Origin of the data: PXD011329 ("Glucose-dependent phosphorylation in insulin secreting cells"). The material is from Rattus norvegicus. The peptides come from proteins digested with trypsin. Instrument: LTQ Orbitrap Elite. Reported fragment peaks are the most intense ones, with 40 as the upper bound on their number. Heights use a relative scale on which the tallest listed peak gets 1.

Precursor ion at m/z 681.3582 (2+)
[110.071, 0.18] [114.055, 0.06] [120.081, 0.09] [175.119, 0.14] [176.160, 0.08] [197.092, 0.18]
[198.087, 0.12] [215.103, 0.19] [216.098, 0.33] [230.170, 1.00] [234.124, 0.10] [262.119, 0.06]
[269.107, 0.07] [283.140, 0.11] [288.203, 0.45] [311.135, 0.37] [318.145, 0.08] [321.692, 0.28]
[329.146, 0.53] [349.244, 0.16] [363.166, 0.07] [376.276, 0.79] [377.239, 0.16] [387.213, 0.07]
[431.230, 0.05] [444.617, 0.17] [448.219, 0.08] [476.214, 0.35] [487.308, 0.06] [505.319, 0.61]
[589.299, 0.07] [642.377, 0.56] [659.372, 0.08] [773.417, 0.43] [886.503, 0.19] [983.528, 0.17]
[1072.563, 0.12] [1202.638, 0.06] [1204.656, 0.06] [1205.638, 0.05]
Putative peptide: [Acetyl]-ATNFLMHEK[TMT6plex]
Est. probability: 0.99
Modified residues: acetylation on the N-terminus and a TMT 6/10/11-plex tag on K9
Formula: C58[13C]4H97N14[15N]O17S
Calculated mass: 1360.7012 Da
Bond coverage: 8 of 8
Neutral mass: 1360.702 Da
Labelled peaks:
[110.071, 0.18](H immonium) [114.055, 0.06](b1) [120.081, 0.09](F immonium) [175.119, 0.14](?) [176.160, 0.08](?) [197.092, 0.18](b2-H2O)
[198.087, 0.12](internal TN-H2O) [215.103, 0.19](b2) [216.098, 0.33](internal TN) [230.170, 1.00](intact tag) [234.124, 0.10](internal NF-CO) [262.119, 0.06](internal NF)
[269.107, 0.07](internal MH) [283.140, 0.11](?) [288.203, 0.45](?) [311.135, 0.37](b3-H2O) [318.145, 0.08](?) [321.692, 0.28](?)
[329.146, 0.53](b3) [349.244, 0.16](?) [363.166, 0.07](internal TNF) [376.276, 0.79](y1) [377.239, 0.16](?) [387.213, 0.07](y4 2+)
[431.230, 0.05](?) [444.617, 0.17](?) [448.219, 0.08](a4) [476.214, 0.35](b4) [487.308, 0.06](y2-H2O) [505.319, 0.61](y2)
[589.299, 0.07](b5) [642.377, 0.56](y3) [659.372, 0.08](?) [773.417, 0.43](y4) [886.503, 0.19](y5) [983.528, 0.17](?)
[1072.563, 0.12](?) [1202.638, 0.06](?) [1204.656, 0.06](?) [1205.638, 0.05](?)